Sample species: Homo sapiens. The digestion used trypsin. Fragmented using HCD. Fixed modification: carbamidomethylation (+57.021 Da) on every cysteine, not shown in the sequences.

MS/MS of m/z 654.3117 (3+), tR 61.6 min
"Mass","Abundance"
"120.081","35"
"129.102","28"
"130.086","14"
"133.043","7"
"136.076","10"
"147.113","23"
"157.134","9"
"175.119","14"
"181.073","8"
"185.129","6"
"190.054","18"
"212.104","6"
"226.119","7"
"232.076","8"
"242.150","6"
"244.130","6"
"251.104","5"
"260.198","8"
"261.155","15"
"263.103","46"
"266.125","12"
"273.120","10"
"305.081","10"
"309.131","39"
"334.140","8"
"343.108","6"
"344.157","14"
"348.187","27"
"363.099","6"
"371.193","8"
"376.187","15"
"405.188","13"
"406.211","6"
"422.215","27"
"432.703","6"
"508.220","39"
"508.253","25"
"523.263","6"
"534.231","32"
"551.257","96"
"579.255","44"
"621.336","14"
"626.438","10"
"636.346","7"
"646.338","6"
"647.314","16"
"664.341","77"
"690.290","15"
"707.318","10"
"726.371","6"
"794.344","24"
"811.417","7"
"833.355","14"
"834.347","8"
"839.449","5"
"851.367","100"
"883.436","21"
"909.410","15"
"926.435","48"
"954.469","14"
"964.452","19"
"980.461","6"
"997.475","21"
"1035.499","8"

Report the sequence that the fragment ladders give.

Precursor at m/z 654.3117 and 3+, hence neutral mass 1959.913 Da.

y series from the C-terminal end, starting value H2O + H+ (19.018):
y1 147.113: +128.095 = K
y2 261.155: +114.042 = N
y3 348.187: +87.032 = S
y4 508.220: +160.033 = C(+57.02)
y5 579.255: +71.035 = A
y6 707.318: +128.063 = Q
y7 794.344: +87.026 = S
y8 851.367: +57.023 = G
y9 964.452: +113.085 = L/I
y10 1035.499: +71.047 = A
Whole peptide (MH+) minus the last y ion: 925.42 = a gap that this step does not resolve

b ions read from the N-terminal end; the starting point is a proton (1.007):
b1 181.073: +180.066 = H with the terminal +43.01
b2 309.131: +128.058 = Q
b3 422.215: +113.084 = L/I
b4 551.257: +129.042 = E
b5 664.341: +113.084 = L/I
b6 811.417: +147.076 = F
b7 926.435: +115.018 = D
b8 997.475: +71.040 = A

Matched to [+43.0058]-HQLEIFDALGSQACSNK, 1959.911 Da calc. The mass differences alone cannot distinguish L from I.

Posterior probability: 0.99
Annotated peaks: 851.367 [y8], 551.257 [b4], 664.341 [b5], 926.435 [b7], 263.103 [internal FD], 579.255 [y5], 309.131 [b2], 508.220 [y4], 120.081 [imm. F], 534.231 [b4-NH3], 129.102 [y1-H2O], 422.215 [b3], 348.187 [y3], 794.344 [y7], 147.113 [y1], 997.475 [b8], 964.452 [y9], 647.314 [b5-NH3], 376.187 [internal IFD], 261.155 [y2], 909.410 [b7-NH3], 690.290 [y6-NH3], 130.086 [y1-NH3], 833.355 [y8-H2O], 344.157 [internal GSQA], 405.188 [b3-NH3], 707.318 [y6], 273.120 [internal GSQ], 157.134 [internal AL-CO], 232.076 [internal AC], 371.193 [internal QLE], 334.140 [internal FDA], 181.073 [b1], 834.347 [y8-NH3], 1035.499 [y10], 811.417 [b6], 133.043 [imm. C(cam)], 636.346 [a5], 406.211 [b6^2+], 242.150 [internal QL], 244.130 [y2-NH3], 185.129 [internal AL], 523.263 [a4]